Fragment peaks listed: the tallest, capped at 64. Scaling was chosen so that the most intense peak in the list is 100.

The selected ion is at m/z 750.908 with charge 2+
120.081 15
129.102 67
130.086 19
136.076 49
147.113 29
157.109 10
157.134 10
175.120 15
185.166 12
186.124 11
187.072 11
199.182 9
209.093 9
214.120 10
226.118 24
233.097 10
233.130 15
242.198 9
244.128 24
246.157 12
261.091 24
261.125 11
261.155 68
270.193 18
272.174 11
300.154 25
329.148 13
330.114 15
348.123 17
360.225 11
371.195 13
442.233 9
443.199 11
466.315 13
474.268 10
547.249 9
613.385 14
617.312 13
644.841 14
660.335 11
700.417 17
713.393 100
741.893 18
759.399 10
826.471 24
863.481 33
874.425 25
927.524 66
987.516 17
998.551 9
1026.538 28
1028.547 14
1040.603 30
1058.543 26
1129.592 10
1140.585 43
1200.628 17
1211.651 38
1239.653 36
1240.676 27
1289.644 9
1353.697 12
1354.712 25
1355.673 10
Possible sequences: {"MESLLTLPLAGEAR": "firm, 99%"}
Chemical formula: C65H113N17O21S
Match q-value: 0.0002
Source protein: 3',5'-cyclic adenosine monophosphate phosphodiesterase CpdA (cpdA, P0AEW5)
Protein's organism: Escherichia coli
Fragment annotation:
175.120	y1
246.157	y2
713.393	y7
826.471	y8
927.524	y9
1040.603	y10
261.091	b2
348.123	b3
998.551	b9
157.109	y1-H2O
330.114	b3-H2O
443.199	b4-H2O
233.097	a2
741.893	precursor-H2O 2+
329.148	internal-AGEA
371.195	internal-LAGE
Probably mixed in: RIPVFSYYNVNK, 2+, precursor 750.40. Ions: y1 147.113, y2 261.155, b2 270.193, y3 360.225, b4 466.315, y4 474.268, b5 613.385, b6 700.417, b7 863.481, b8 1026.538, b9 1140.585, b10 1239.653, b11 1353.697

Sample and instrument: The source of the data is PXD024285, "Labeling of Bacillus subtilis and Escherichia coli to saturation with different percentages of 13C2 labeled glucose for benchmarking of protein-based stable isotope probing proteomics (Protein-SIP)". Species in the dataset: Escherichia coli and Bacillus subtilis subsp. subtilis 6051-HGW. The digesting enzyme was trypsin. The spectra come from Q Exactive Plus, and fragmentation was by HCD.